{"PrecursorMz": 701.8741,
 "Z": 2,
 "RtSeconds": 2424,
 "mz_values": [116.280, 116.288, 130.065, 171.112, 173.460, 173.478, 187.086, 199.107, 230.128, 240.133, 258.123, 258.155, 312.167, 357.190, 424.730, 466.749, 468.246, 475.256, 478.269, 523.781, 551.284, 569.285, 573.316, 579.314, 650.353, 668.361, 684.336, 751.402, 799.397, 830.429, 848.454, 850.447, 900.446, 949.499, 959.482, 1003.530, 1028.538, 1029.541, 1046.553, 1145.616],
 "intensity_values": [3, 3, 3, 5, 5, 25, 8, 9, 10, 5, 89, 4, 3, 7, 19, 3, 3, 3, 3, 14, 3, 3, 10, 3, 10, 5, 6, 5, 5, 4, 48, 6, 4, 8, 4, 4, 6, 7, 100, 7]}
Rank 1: AWVPTPTATVMTK (confidence 0.99)
Mods: none
Calculated monoisotopic mass: 1401.7326 Da
From protein: RNA polymerase II degradation factor 1 (def1, B6K1K5)
Species: Schizosaccharomyces japonicus
Neutral mass: 1401.734 Da
Order not fixed by the main ion series: A1-W2, V10-K13
Ion assignments:
171.11,int(PT-CO)
199.11,int(PT)
230.13,a2+
258.12,b2+
357.19,b3+
424.73,y8++
468.25,int(PTPTA)
475.26,y9++
478.27,y4+
523.78,y10++
573.32,y11++
579.31,y5+
650.35,y6+
751.40,y7+
848.45,y8+
949.50,y9+
1028.54,y10-H2O+
1029.54,y10-H2O+ M+1
1046.55,y10+
1145.62,y11+

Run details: The sample was sourced from Schizosaccharomyces japonicus. The study asks which proteins stably or transiently associate with the nuclear poly(A)-binding protein Pab2 in fission yeast Schizosaccharomyces japonicus, as part of work on Pab2's role in centromeric heterochromatin. Biotinylated proteins from a strain expressing Pab2-TurboID were compared with those from the untagged parental strain. Cells lysed in RIPA buffer; biotinylated proteins captured on streptavidin beads, trypsin-digested, desalted on SOLAµ plates; label-free nanoLC-MS/MS (Easy-nLC 1200, 60-min C18 gradient) on Orbitrap Fusion; MaxQuant search. Recorded for this sample: material: vegetative cells; genotype: Pab2-TurboID fusion; treatment: bait: Pab2-TurboID proximity labeling; extract: streptavidin enrichment of biotinylated proteins. Proteins were cut into peptides with trypsin. Spectra were acquired by HCD fragmentation; the instrument was Orbitrap Fusion.